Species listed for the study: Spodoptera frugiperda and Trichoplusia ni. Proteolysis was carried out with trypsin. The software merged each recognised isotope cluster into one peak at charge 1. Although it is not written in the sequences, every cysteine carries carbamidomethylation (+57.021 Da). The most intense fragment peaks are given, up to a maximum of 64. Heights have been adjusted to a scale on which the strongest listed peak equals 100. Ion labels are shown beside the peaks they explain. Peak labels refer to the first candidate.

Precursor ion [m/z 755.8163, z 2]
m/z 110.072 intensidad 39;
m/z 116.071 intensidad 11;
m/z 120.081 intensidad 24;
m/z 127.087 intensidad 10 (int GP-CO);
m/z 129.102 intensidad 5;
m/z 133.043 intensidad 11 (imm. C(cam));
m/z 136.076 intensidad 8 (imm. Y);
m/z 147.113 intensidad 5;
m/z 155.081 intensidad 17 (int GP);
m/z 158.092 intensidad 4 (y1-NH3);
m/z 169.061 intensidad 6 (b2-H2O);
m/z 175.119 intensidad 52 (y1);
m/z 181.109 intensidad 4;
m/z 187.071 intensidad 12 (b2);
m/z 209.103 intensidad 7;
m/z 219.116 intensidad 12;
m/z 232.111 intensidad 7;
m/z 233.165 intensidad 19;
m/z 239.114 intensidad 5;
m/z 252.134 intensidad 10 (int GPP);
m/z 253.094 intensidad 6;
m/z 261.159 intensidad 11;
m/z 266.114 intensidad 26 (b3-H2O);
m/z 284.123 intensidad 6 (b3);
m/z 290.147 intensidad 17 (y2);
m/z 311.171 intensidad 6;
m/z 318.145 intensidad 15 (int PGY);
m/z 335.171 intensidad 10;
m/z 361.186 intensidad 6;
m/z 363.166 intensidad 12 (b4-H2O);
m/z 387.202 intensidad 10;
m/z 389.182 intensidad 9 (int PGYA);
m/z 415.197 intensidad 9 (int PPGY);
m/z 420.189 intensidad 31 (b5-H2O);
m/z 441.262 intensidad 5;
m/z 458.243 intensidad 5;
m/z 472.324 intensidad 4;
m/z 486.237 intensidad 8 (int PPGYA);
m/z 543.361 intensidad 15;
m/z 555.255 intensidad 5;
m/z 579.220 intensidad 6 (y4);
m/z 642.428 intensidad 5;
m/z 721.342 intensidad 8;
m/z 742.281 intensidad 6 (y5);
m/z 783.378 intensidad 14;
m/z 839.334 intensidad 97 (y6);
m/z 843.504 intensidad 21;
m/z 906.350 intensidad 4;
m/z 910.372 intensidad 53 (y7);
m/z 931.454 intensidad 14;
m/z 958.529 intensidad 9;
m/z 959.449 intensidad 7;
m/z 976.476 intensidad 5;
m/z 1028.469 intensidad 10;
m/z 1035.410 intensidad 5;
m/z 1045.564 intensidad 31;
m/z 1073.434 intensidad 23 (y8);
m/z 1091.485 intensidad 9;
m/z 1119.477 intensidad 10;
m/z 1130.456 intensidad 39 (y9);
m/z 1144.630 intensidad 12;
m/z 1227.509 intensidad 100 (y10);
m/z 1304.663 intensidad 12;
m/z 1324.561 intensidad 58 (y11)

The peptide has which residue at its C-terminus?
Arginine [R].

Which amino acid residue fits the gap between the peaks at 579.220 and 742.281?
The observed gap, 163.061, agrees with the residue mass of tyrosine (Y), 163.063.

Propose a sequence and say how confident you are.
EGPPGYAPYCEDR
Reliability: 0.99

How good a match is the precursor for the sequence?
The m/z should be 755.8170 in theory, so the error is -0.9 ppm.

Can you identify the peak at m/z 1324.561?
The peak at m/z 1324.561 comes from y11, that is, the last 11 residues (PPGYAPYCEDR), charge 1+.

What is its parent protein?
Myosin-VIIa isoform X1 (LOC118273718, A0A9R0ENE9, Spodoptera frugiperda), residues 1208 to 1220 (other genes whose proteins hold it: 3).

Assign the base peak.
m/z 1227.509 is y10: the last 10 residues (PGYAPYCEDR), charge 1+.